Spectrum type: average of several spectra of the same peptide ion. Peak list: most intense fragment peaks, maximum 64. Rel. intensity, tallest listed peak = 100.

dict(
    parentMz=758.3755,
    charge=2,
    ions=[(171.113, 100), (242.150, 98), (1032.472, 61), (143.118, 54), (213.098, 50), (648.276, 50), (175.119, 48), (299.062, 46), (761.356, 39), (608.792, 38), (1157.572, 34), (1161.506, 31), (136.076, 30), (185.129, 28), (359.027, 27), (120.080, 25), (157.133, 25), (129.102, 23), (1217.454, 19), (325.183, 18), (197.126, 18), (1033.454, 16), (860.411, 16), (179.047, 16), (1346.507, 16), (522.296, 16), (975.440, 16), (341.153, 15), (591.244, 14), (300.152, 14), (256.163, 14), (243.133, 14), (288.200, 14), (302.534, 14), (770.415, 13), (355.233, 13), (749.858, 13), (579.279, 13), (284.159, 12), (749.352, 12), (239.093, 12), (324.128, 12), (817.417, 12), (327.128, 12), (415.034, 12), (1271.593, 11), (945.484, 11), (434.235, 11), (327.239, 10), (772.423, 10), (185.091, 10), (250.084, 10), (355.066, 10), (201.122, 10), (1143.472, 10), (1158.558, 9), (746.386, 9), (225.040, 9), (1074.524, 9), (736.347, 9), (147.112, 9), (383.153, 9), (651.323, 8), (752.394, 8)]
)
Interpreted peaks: 213.098 is y2 +HG; 341.153 is y3 +Q; 591.244 is y5 +SY; 648.276 is y6 +G; 761.356 is y7 +L; 860.411 is y8 +V; 975.440 is y9 +D; 1032.472 is y10 +G; 1161.506 is y11 +E; 171.113 is b2 +VA; 242.150 is b3 +A; 355.233 is b4 +L; 324.128 is y3-NH3; 1143.472 is y11-H2O; 1157.572 is b12-H2O; 143.118 is a2; 327.239 is a4; 749.352 is prec-H2O^2; 749.858 is prec-NH3^2; 157.133 is internal-AL-CO; 185.129 is internal-AL; 243.133 is internal-LE; 256.163 is internal-AAL; 300.152 is internal-LEG; 136.076 is Y immonium; 1158.558 is b12-H2O M+1
Putative peptide: VAALEGDVLGSYQHG
Probability correct: 0.99
Explained intensity: 57%
Taxon: Escherichia coli

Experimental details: Organism(s): Escherichia coli. Fragmented using HCD.